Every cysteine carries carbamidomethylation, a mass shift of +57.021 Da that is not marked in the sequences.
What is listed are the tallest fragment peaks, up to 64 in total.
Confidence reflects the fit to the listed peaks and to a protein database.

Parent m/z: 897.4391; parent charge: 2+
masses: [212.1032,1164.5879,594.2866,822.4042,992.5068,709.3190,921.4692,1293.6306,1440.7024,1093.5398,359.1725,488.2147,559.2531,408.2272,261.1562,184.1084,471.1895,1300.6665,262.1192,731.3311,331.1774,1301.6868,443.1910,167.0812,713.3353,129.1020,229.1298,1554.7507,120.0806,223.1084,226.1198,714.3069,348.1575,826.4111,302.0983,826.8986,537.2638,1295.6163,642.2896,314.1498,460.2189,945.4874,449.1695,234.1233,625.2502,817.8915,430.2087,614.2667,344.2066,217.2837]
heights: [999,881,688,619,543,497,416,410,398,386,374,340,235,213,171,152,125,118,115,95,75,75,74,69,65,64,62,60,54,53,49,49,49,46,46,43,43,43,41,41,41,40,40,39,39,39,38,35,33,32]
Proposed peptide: AAPNFEATAVIN(+0.98)GEFNK (0.99)
Modified residues: deamidation on N12; Molecular formula: C80H120N20O27; Calculated mass: 1792.8632 Da; Mass error: +0.3 ppm; Share of listed intensity explained: 86%; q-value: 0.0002; Precursor neutral mass: 1792.864 Da; Residues whose order the peaks leave open: N16-K17
Annotated peaks:
internal PN 212.1032
y11 1164.5879
y5 594.2866
y7 822.4042
y9 992.5068
y6 709.3190
y8 921.4692
y12 1293.6306
y13 1440.7024
y10 1093.5398
internal PNF 359.1725
internal PNFE 488.2147
internal PNFEA 559.2531
y3 408.2272
y2 261.1562
internal PN-28 184.1084
internal NF 262.1192
y1-18 129.1020
y14 1554.7507
F immonium 120.0806
internal FEA 348.1575
y15^2 826.4111
internal N(+0.98)GE 302.0983
y4 537.2638
internal N(+0.98)GEF 449.1695
internal NF-28 234.1233
y15-17^2 817.8915
internal APNF 430.2087

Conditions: Species listed for the study: Spodoptera frugiperda and Trichoplusia ni. Sample details: strain: High Five; material: cells; extract: tryptic peptides, high pH reversed-phase prefractionated; method: MaxQuant Andromeda peak list, HCD FTMS. The proteins had been digested by trypsin. Fragment m/z values are singly charged equivalents where a charge could be assigned, and as recorded otherwise.